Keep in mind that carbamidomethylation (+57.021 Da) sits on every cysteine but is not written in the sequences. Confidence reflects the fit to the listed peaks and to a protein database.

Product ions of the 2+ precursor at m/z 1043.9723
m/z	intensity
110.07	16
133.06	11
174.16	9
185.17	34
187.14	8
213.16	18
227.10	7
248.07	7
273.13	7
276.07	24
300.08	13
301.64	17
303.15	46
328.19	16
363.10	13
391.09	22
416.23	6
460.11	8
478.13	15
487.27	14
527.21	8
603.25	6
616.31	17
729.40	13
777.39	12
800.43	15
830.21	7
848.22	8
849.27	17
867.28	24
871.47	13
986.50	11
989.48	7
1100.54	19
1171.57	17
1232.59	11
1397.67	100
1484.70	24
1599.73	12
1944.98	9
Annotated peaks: 303.15 [y2 +HF]; 416.23 [y3 +L]; 487.27 [y4 +A]; 616.31 [y5 +E]; 729.40 [y6 +L]; 800.43 [y7 +A]; 871.47 [y8 +A]; 986.50 [y9 +D]; 1100.54 [y10 +N]; 1171.57 [y11 +A]; 1397.67 [y13 +PE]; 1484.70 [y14 +S]; 1599.73 [y15 +D]; 213.16 [b2 +IV]; 328.19 [b3 +D]; 603.25 [b5 +CD]; 185.17 [a2]; 227.10 [int(PE)]; 248.07 [int(DC-CO)]; 276.07 [int(DC)]; 363.10 [int(CDS)]; 391.09 [int(DCD)]; 478.13 [int(DCDS)]; 527.21 [int(PEAND)]; 110.07 [immonium H]
Top candidate: IVDCDSPEANDAALEALHF
Conf.: confident
Modifications: only the fixed ones; Formula: C89H135N23O33S; Intensity explained: 75%; Bond coverage: 15 of 18; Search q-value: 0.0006; Specificity: one end was not made by the enzyme

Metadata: The sample originates from Xenopus laevis. The study characterises the protein composition of calvaria (frontoparietal) bone from metamorphic Xenopus laevis tadpoles, to compare variation between sister proteins produced by gene duplication. Bone matrix proteins were extracted sequentially with guanidine (E1) and then EDTA (E2) and analysed by shotgun proteomics. The sample: material: calvaria bone (frontoparietal); time: stage NF60 (metamorphic tadpole). The digest was prepared with trypsin. MS used: Q Exactive HF-X. Processing: isotope clusters collapsed and converted to charge 1; other peaks left as measured.